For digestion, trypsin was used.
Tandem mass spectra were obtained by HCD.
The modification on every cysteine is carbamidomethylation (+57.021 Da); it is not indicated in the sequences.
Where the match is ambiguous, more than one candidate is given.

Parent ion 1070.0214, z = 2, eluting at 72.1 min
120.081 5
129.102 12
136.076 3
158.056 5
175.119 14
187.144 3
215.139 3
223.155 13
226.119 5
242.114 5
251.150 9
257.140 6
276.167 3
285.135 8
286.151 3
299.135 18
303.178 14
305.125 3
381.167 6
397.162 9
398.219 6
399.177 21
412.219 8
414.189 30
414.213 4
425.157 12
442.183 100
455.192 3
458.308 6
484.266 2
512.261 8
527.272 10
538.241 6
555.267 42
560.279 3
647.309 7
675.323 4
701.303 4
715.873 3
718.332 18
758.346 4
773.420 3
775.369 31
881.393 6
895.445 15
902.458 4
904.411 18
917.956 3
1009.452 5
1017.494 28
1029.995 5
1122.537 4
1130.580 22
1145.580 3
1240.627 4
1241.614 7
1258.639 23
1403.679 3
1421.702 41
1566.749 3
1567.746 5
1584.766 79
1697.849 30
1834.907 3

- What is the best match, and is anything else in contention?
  {"[+43.0058]-NFHIYYQLLEGASQEQR": "99%"}

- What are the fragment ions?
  {"120.081": "imm F", "136.076": "imm Y", "158.056": "b1", "175.119": "y1", "223.155": "internal HI-CO", "251.150": "internal HI", "257.140": "internal FH-CO", "285.135": "internal FH", "286.151": "y2-NH3", "303.178": "y2", "305.125": "b2", "398.219": "internal FHI", "414.189": "a3", "414.213": "y3-H2O", "425.157": "b3-NH3", "442.183": "b3", "455.192": "internal YYQ", "527.272": "a4", "538.241": "b4-NH3", "555.267": "b4", "560.279": "y4", "647.309": "y5", "701.303": "b5-NH3", "718.332": "b5", "758.346": "y7-NH3", "775.369": "y7", "881.393": "b6", "904.411": "y8", "917.956": "y15^2", "1009.452": "b7", "1017.494": "y9", "1122.537": "b8", "1130.580": "y10", "1240.627": "y11-H2O", "1241.614": "y11-NH3", "1258.639": "y11", "1403.679": "b11-H2O", "1566.749": "y13-H2O", "1567.746": "y13-NH3", "1584.766": "y13", "1697.849": "y14", "1834.907": "y15"}